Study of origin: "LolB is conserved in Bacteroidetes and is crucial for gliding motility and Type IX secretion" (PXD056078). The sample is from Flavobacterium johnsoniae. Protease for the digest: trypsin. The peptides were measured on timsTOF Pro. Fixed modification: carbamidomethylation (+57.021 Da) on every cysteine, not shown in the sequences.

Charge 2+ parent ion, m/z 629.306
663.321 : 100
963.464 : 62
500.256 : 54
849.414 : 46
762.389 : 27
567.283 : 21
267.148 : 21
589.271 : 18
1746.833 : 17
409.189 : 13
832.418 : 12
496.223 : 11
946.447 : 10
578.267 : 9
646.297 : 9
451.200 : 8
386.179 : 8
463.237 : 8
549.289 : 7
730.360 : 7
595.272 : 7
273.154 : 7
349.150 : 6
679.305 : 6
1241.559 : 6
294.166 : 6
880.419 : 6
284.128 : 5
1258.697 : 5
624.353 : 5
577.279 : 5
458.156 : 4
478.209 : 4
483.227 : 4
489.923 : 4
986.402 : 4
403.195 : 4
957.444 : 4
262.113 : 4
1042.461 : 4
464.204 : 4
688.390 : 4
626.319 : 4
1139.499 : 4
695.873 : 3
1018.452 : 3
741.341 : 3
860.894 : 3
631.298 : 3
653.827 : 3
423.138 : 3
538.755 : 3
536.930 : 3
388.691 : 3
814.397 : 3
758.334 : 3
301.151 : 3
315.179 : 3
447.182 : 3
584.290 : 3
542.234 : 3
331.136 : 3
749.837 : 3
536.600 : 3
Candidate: FFNSVYPNNR
ID confidence: almost certain, 99%
Lower-ranked matches: none
PTMs: none | Bonds covered: 5 of 9 | Termini: one end was not made by the enzyme | Order taken from the database: P7-R10
Peak assignments: 663.32 [y5], 963.46 [y8], 500.26 [y4], 849.41 [y7], 762.39 [y6], 267.15 [a2], 409.19 [b3], 496.22 [b4], 946.45 [y8-NH3], 578.27 [b5-NH3], 646.30 [y5-NH3], 386.18 [y3-NH3], 349.15 [int(FNS)], 577.28 [b5-H2O], 478.21 [b4-H2O], 483.23 [y4-NH3], 301.15 [int(NSV)]